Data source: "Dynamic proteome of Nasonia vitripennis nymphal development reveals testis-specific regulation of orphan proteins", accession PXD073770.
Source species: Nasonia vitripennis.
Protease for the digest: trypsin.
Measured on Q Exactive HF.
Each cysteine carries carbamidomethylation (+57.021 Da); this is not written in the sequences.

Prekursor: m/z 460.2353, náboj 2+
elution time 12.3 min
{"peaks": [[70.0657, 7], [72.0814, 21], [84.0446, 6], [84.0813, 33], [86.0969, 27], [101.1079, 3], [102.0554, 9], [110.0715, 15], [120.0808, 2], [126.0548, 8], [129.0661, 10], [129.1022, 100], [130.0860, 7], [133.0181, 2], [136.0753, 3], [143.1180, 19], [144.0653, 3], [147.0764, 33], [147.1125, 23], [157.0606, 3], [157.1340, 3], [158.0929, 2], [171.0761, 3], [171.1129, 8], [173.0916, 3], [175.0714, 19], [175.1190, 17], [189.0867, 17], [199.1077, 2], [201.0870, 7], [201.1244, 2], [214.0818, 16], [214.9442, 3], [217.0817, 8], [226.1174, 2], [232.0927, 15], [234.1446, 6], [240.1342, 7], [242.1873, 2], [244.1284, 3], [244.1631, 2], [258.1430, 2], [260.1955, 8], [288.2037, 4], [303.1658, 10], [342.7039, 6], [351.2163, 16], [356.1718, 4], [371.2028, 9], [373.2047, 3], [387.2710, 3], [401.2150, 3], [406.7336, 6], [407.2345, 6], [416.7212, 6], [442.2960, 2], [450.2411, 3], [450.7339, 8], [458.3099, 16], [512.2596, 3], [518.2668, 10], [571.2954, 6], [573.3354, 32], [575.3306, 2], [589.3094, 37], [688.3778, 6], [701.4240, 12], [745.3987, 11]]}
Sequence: SSGVAFHSK 0.99
PTMs: none; Theoretical neutral mass: 918.4559 Da; Bonds covered: 8 of 8; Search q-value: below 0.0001; Source protein: Fatty acid synthase (100121447, A0A7M7GC03); Protein positions: 702-710
Matched peaks: 129.1022 = y1-H2O, 589.3094 = y5, 84.0813 = immonium K-NH3, 147.0764 = a2, 147.1125 = y1, 72.0814 = immonium V, 175.0714 = b2, 214.0818 = b3-H2O, 110.0715 = immonium H, 232.0927 = b3, 745.3987 = y7, 518.2668 = y4, 371.2028 = y3, 130.0860 = y1-NH3, 234.1446 = y2, 416.7212 = y8 2+, 571.2954 = y5-H2O, 688.3778 = y6, 356.1718 = internal-AFH, 244.1284 = internal-SGV, 101.1079 = immonium K, 157.0606 = b2-H2O, 373.2047 = y7 2+, 120.0808 = immonium F, 226.1174 = internal-SGV-H2O